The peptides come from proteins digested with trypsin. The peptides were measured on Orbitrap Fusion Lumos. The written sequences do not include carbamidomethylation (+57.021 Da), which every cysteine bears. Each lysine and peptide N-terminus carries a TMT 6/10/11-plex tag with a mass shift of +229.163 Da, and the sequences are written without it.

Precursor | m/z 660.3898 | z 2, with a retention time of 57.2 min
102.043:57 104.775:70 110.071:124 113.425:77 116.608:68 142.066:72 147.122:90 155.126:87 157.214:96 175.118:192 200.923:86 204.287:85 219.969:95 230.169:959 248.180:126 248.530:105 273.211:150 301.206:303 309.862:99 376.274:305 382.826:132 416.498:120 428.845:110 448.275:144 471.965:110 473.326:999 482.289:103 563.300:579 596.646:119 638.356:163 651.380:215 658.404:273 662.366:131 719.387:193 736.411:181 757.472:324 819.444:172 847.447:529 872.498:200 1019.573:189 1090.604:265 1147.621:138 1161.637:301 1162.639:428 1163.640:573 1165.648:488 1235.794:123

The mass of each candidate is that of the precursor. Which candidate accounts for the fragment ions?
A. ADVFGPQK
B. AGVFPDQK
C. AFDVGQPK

C = AFDVGQPK.

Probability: 99%
Marked peaks: 376.274 y1, 473.326 y2, 658.404 y4, 757.472 y5, 872.498 y6, 1019.573 y7, 301.206 b1, 448.275 b2, 563.300 b3, 662.366 b4, 719.387 b5, 847.447 b6, 273.211 a1, 819.444 a6, 651.380 p-18^2, 230.169 tag ion